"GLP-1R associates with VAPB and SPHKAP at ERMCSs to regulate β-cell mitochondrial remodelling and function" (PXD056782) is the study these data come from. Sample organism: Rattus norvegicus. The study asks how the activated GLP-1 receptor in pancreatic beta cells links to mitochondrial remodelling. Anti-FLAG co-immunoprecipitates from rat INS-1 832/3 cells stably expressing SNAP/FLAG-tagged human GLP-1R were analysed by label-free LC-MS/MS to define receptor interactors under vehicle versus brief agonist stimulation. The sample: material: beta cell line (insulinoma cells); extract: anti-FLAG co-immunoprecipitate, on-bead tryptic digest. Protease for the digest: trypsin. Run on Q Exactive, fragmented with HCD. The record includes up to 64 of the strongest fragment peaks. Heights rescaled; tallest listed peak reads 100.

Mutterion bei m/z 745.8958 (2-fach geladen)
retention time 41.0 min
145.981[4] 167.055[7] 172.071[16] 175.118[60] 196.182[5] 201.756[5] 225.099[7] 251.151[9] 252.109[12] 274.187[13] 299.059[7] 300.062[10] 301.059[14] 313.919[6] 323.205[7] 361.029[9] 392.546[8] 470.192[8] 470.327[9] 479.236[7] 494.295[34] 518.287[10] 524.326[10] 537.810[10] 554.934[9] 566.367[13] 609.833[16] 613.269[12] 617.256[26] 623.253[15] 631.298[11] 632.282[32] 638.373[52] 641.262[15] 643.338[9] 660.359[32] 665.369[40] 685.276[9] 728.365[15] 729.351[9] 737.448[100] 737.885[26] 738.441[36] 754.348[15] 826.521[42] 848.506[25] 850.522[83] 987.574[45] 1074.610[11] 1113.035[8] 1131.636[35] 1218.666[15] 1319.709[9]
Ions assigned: 172.071 b2+; 175.118 y1+; 225.099 int. SH; 251.151 int. HI; 252.109 int. NH; 274.187 y2+; 494.295 y8++; 524.326 y4+; 537.810 y9++; 609.833 y11++; 613.269 a7+; 623.253 b7-H2O+; 638.373 y5+; 641.262 b7+; 660.359 y12++; 737.448 y6+; 754.348 b8+; 850.522 y7+; 987.574 y8+; 1074.610 y9+; 1131.636 y10+; 1218.666 y11+; 1319.709 y12+
Top hit: GNTSGSHIVNHLVR
How sure: 0.99
Modifications: none
Calculated mass: 1489.7750 Da
Share of listed intensity explained: 60%
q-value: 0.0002
Source protein: Regulator of nonsense transcripts 1 (Upf1, A0A0U1RS25)
Protein positions: 144-157
Taxon: Rattus norvegicus
Order not shown by the fragments: G1-N2, H11-L12